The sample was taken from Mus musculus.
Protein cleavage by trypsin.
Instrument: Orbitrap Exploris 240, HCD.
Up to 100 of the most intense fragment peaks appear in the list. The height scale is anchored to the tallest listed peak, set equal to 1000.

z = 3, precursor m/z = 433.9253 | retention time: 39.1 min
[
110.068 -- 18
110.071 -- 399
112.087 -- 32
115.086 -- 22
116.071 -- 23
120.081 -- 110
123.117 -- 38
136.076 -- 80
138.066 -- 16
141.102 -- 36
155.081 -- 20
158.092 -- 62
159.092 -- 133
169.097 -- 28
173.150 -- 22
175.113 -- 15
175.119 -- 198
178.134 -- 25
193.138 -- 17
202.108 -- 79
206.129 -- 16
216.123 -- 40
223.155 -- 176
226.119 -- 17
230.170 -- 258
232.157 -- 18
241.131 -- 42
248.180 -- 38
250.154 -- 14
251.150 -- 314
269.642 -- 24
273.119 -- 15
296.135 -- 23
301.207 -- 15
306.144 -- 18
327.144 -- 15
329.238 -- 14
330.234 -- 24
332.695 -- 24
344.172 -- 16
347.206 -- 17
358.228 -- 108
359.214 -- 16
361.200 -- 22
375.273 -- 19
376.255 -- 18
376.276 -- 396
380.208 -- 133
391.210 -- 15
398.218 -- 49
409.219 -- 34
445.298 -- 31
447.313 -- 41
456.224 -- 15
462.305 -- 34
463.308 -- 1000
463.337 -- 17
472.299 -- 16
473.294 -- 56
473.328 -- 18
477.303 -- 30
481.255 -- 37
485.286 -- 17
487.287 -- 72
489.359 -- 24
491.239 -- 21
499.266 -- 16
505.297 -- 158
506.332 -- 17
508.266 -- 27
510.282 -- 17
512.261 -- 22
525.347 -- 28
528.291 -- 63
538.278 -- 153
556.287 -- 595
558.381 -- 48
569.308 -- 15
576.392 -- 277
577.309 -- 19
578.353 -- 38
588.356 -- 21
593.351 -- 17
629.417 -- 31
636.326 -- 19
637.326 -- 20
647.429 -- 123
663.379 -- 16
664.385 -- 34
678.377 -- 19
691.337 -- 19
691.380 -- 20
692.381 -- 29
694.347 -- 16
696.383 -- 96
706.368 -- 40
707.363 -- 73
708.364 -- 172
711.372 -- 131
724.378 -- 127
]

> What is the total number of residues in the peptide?
Length: 10 residues.

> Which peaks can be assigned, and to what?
{"110.071": "immonium H", "120.081": "immonium F", "141.102": "int(PA-CO)", "155.081": "int(GP)", "169.097": "int(PA)", "223.155": "a2", "226.119": "int(GPA)", "230.170": "cleaved tag", "232.157": "y2++", "241.131": "b4-H2O++", "251.150": "b2", "269.642": "b5-H2O++", "306.144": "int(FTG)", "376.276": "y1", "380.208": "b3-H2O", "398.218": "b3", "445.298": "y2-H2O", "463.308": "y2", "481.255": "b4-H2O", "499.266": "b4", "528.291": "a5", "538.278": "b5-H2O", "556.287": "b5", "558.381": "y3-H2O", "576.392": "y3", "629.417": "y4-H2O", "647.429": "y4", "696.383": "a7", "706.368": "b7-H2O", "724.378": "b7"}

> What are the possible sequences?
HLFTGPALSK(+229.16) (confidence 99%)

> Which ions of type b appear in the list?
b2, b3, b4, b5 and b7.

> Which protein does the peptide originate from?
Fumarylacetoacetase (Fah, P35505), residues 48 to 57.

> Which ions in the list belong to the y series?
y1, y2, y3 and y4.

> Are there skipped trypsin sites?
No missed cleavages.